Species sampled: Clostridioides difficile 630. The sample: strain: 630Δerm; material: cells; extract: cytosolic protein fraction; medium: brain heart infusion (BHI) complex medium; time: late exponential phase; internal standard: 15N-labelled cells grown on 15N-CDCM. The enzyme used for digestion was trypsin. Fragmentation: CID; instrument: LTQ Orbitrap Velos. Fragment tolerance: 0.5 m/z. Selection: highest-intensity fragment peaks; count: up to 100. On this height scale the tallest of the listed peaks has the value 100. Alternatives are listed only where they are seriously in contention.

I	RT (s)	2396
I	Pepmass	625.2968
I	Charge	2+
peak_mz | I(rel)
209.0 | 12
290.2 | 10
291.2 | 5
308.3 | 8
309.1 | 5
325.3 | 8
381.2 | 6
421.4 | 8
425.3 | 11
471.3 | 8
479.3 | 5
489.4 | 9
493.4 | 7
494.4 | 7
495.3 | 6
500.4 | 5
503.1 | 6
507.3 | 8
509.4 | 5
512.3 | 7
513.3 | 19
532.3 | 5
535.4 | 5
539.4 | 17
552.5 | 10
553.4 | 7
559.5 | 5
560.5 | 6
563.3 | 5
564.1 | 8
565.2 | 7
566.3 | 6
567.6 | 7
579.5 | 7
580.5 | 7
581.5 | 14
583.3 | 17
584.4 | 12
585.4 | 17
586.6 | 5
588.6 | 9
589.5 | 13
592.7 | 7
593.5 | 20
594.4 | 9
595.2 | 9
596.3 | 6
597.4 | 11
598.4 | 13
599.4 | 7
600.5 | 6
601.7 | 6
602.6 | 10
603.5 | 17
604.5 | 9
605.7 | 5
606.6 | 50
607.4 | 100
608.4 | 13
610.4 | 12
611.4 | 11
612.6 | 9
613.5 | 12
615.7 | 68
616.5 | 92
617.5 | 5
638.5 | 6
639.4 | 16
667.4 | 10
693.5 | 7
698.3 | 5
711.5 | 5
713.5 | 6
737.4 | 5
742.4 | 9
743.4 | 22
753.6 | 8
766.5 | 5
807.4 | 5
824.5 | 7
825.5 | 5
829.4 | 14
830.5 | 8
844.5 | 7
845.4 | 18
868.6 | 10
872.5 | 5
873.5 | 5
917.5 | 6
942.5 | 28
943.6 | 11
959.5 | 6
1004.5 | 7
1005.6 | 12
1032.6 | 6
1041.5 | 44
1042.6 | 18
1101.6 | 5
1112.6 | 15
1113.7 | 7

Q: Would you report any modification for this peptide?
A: No, none.

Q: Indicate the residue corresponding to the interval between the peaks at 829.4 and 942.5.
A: The gap comes to 113.1. The residue that fits is leucine or isoleucine (L/I), residue mass 113.1.

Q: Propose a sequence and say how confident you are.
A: HAVLMDYESGK (almost certain)

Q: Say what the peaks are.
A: 616.5: prec-H2O^2 | 1041.5: y(9) | 942.5: y(8) | 1042.6: y(9) iso1 | 583.3: y(5) | 639.4: a(6) | 1112.6: y(10) | 829.4: y(7) | 209.0: b(2) | 943.6: y(8) iso1 | 667.4: b(6) | 290.2: b(3)-H2O | 308.3: b(3) | 421.4: b(4) | 1113.7: y(10) iso1 | 959.5: b(8) | 698.3: y(6)

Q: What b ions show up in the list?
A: b2, b3, b4, b6 and b8.

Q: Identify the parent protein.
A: serine-type D-Ala-D-Ala carboxypeptidase (dacF1, Q182I4), residues 37 to 47.

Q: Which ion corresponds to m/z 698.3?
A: The peak at m/z 698.3 comes from y(6), that is, the last 6 residues (DYESGK), charge 1+.